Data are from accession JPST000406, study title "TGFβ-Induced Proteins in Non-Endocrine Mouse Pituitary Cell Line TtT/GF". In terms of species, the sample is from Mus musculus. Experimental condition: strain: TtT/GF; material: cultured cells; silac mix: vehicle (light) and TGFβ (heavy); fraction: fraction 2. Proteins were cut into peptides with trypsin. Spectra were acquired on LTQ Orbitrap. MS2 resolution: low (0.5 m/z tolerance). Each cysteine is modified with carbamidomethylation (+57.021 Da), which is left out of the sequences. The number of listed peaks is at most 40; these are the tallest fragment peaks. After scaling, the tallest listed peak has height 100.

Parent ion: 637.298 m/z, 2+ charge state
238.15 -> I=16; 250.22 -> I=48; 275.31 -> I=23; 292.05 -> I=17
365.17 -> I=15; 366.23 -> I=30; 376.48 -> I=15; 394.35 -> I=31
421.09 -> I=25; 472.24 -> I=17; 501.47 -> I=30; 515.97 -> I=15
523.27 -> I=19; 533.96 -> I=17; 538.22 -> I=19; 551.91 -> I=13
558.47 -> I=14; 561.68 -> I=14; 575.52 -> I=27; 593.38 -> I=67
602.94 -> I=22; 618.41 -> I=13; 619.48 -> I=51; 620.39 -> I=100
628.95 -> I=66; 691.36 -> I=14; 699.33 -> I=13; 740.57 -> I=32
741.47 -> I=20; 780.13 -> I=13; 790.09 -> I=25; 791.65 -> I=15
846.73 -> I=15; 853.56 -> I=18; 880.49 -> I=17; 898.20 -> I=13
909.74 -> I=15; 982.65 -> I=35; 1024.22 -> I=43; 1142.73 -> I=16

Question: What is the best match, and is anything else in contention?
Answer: MCEIVFEDPK(+6.02) - 0.98

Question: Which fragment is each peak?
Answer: y_2+ 250.22, b_2+ 292.05, y_3+ 365.17, b_3+ 421.09, y_6+ 740.57, y_6+ M+1 741.47, b_6+ 780.13, y_7+ 853.56, y_8+ 982.65, b_8+ 1024.22, y_9+ 1142.73

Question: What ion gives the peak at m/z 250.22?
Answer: m/z 250.22 is labelled y_2+, which refers to the last 2 residues (PK), charge 1+.

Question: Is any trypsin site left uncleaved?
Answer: No site was missed.